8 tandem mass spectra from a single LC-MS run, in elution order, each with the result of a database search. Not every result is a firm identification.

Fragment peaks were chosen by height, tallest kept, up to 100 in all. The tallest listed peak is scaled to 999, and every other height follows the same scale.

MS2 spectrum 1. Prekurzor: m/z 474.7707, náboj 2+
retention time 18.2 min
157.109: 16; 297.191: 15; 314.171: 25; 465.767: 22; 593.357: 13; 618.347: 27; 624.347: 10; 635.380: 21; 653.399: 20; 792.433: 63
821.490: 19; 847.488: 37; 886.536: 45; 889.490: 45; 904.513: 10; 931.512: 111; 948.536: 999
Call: RPAPGRPPT
Conf.: strong
Lower-ranked matches: -
Fragment annotation:
314.171	y3
624.347	y6
792.433	y8
635.380	b6
618.347	b6-NH3
465.767	precursor-H2O^2+
948.536	precursor

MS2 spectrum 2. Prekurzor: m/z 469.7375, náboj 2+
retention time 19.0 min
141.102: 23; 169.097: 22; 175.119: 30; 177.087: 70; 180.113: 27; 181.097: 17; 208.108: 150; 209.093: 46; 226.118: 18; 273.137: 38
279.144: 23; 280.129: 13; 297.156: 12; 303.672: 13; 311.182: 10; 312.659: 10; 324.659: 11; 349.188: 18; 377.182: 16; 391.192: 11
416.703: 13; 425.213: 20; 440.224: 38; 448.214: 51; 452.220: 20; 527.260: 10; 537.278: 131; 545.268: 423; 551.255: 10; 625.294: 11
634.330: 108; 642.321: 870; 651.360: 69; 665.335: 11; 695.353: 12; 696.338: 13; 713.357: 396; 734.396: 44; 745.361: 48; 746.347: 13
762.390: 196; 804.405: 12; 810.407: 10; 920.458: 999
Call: QPAPPGSER
Conf.: very strong
Lower-ranked matches: -
Fragment annotation:
175.119	y1
391.192	y3
448.214	y4
545.268	y5
273.137	y5^2+
642.321	y6
713.357	y7
810.407	y8
226.118	b2
297.156	b3
527.260	y5-H2O
625.294	y6-NH3
312.659	y6-H2O^2+
695.353	y7-H2O
208.108	b2-H2O
209.093	b2-NH3
279.144	b3-H2O
280.129	b3-NH3
377.182	b4-NH3
746.347	b8-H2O
141.102	int(PA-CO)
169.097	int(PA)

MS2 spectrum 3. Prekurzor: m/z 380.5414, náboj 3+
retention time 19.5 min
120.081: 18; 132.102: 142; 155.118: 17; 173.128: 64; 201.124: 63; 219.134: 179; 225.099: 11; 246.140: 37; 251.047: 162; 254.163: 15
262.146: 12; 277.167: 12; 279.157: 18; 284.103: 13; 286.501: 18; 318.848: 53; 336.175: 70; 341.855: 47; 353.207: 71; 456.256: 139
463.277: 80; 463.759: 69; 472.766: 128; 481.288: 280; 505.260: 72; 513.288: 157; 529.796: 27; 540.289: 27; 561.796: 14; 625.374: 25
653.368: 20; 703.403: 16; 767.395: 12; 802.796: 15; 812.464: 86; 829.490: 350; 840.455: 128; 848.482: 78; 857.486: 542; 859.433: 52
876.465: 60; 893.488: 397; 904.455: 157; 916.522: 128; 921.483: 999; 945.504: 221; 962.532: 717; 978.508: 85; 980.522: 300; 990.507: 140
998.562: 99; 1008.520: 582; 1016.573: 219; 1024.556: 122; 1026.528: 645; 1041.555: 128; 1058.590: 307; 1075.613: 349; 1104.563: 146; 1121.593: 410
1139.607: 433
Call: unidentified

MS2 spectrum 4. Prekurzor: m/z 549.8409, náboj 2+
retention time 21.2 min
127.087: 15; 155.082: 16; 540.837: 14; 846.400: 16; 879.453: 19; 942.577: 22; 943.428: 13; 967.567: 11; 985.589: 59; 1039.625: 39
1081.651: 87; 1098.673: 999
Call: RPKRTGSLAL
Conf.: weak
Lower-ranked matches: -
Fragment annotation:
942.577	y9
967.567	b9
540.837	precursor-H2O^2+
1098.673	precursor

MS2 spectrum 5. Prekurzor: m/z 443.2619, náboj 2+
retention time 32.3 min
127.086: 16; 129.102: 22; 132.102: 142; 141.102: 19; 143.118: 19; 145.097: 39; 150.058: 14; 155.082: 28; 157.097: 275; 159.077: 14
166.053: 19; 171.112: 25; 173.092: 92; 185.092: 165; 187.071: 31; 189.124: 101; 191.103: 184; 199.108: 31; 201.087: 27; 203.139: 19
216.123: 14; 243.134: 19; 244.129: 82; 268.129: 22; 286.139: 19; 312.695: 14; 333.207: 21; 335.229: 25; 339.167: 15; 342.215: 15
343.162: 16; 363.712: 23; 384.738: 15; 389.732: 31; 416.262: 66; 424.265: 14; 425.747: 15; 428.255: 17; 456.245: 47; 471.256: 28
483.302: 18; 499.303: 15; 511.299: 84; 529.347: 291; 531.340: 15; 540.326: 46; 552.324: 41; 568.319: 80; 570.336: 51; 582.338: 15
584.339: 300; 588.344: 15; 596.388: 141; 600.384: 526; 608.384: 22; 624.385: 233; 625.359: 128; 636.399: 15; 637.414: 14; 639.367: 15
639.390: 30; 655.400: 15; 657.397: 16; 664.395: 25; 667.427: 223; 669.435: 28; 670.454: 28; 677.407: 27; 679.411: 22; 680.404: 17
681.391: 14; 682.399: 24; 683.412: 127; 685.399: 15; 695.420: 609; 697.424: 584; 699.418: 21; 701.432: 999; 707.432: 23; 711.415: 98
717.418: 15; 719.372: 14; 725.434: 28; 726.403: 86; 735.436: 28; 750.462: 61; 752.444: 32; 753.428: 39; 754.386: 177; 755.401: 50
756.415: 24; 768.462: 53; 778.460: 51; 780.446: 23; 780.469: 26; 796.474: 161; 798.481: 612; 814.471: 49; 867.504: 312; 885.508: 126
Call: SPTALRGAL
Conf.: very strong
Lower-ranked matches: -
Fragment annotation:
132.102	y1
203.139	y2
416.262	y4
529.347	y5
600.384	y6
701.432	y7
798.481	y8
185.092	b2
286.139	b3
342.215	y7-H2O^2+
780.469	y8-H2O
268.129	b3-H2O
339.167	b4-H2O
157.097	a2

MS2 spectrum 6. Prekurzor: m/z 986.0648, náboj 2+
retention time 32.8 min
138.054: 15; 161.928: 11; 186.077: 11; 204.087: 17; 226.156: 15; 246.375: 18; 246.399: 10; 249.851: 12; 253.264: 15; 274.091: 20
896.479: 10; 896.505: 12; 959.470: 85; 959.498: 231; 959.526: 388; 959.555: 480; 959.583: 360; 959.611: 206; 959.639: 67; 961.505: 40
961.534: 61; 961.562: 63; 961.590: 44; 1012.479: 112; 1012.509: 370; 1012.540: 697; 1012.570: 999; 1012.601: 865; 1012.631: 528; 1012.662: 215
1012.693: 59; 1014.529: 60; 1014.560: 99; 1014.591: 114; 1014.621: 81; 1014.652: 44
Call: none found

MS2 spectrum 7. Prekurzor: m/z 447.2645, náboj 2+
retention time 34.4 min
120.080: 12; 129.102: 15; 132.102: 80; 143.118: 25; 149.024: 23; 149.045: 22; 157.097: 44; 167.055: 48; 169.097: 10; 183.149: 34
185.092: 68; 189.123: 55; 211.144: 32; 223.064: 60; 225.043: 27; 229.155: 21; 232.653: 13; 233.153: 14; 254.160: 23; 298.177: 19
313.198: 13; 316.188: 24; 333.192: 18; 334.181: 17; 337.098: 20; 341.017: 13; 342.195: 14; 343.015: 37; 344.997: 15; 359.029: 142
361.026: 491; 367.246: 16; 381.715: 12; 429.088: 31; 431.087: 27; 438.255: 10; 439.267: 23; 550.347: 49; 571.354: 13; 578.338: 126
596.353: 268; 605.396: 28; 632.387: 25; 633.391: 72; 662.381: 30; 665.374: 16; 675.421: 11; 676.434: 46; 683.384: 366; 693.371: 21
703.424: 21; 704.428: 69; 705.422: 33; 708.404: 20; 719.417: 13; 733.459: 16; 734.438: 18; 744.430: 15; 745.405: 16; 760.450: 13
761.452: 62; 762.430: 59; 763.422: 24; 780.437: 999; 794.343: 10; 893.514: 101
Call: LPSPRGPGL
Conf.: strong
Lower-ranked matches: -
Fragment annotation:
132.102	y1
189.123	y2
596.353	y6
683.384	y7
342.195	y7^2+
780.437	y8
211.144	b2
298.177	b3
762.430	b8
381.715	b8^2+
665.374	y7-H2O
333.192	y7-H2O^2+
745.405	b8-NH3
183.149	a2
438.255	precursor-H2O^2+
157.097	int(PS-CO)
185.092	int(PS)
254.160	int(PR)

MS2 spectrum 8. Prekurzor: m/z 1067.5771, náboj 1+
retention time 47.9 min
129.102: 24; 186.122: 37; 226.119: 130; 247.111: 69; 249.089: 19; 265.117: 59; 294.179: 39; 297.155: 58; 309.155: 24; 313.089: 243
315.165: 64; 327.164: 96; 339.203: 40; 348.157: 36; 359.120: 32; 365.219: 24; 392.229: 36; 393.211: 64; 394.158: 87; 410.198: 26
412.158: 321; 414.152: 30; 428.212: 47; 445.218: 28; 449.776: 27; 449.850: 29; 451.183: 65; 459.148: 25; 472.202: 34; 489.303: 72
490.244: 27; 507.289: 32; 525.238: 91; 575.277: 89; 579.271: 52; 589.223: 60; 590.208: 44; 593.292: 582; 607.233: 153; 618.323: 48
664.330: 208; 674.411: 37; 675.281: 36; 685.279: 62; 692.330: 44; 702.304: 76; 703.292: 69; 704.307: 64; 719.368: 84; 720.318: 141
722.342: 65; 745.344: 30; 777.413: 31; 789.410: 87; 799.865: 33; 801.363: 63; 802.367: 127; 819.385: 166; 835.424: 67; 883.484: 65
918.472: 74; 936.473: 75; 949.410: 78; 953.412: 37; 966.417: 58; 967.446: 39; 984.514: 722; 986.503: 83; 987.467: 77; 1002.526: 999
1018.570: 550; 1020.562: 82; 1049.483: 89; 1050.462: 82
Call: TYEGKPIFL
Conf.: strong
Lower-ranked matches: -
Fragment annotation:
489.303	y4
674.411	y6
265.117	b2
394.158	b3
451.183	b4
579.271	b5
789.410	b7
936.473	b8
918.472	b8-H2O

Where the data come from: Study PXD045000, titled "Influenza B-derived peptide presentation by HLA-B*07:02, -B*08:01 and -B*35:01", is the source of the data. Sample: Homo sapiens. The study identifies influenza B virus peptides presented by HLA-B*07:02, -B*08:01 and -B*35:01, using C1R B-lymphoblastoid cells transfected with each allele, infected with influenza B or left uninfected, and profiling HLA class I immunopeptidomes. This deposit holds the uninfected C1R.B*07:02 and C1R.B*35:01 samples, each split into 9 peptide fraction pools. Conditions of this sample: strain: C1R.B*07:02; material: B-lymphoblastoid cells; genotype: transfected with HLA-B*07:02; treatment: uninfected; extract: HLA class I peptides immunopurified with W6/32 antibody; fraction: pool 4. Undigested sample; no protease applied. MS used: Q Exactive.